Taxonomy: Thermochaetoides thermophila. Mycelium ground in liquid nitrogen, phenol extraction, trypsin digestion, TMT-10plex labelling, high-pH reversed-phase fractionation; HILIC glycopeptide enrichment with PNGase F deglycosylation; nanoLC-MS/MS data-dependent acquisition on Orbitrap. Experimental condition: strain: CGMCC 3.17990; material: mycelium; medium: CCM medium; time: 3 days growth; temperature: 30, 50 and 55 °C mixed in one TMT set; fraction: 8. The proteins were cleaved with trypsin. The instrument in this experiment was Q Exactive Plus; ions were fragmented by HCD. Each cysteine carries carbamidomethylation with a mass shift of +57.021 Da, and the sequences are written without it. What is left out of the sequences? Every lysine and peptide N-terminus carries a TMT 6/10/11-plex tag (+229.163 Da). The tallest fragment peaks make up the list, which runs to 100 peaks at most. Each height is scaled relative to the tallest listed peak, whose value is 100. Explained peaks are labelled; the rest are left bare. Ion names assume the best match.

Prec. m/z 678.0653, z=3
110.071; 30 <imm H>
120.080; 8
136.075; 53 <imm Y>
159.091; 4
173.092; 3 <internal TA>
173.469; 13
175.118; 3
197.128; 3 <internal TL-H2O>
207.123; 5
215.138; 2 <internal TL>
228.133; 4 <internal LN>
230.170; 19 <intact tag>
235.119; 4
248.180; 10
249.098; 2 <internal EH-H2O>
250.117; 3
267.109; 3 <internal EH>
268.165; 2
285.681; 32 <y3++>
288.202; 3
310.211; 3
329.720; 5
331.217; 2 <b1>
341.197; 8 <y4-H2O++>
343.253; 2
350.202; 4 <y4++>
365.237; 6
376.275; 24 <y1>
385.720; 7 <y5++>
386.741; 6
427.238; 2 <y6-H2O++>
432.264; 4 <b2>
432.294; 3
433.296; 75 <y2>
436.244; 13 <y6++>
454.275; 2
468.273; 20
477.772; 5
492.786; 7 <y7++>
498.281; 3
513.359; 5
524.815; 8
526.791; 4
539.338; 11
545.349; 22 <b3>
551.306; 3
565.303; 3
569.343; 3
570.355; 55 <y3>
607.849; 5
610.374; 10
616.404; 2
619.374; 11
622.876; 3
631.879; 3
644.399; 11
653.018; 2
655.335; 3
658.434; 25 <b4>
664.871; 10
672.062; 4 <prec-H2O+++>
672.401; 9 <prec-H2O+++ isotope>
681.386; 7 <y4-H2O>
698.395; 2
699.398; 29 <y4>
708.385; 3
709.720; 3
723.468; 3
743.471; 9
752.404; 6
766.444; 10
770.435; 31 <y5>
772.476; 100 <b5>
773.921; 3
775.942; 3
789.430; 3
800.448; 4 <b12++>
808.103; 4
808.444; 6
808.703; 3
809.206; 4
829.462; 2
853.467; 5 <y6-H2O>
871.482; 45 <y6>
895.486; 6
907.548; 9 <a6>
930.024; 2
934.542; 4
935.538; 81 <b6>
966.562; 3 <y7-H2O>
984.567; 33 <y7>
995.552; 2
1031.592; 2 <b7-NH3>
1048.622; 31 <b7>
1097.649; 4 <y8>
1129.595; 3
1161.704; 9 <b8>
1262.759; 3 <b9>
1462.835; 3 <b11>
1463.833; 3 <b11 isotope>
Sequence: TTLLNYILTAEHGK (prob. 0.99)
Modifications: only the fixed ones | Molecular formula: C87[13C]8H156N20[15N]2O26 | Mass error: -1.5 ppm | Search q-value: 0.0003 | Protein match: CobW/HypB/UreG nucleotide-binding domain-containing protein (CTHT_0033040, G0S5I1) | Neutral mass: 2031.174 Da | Order taken from the database: none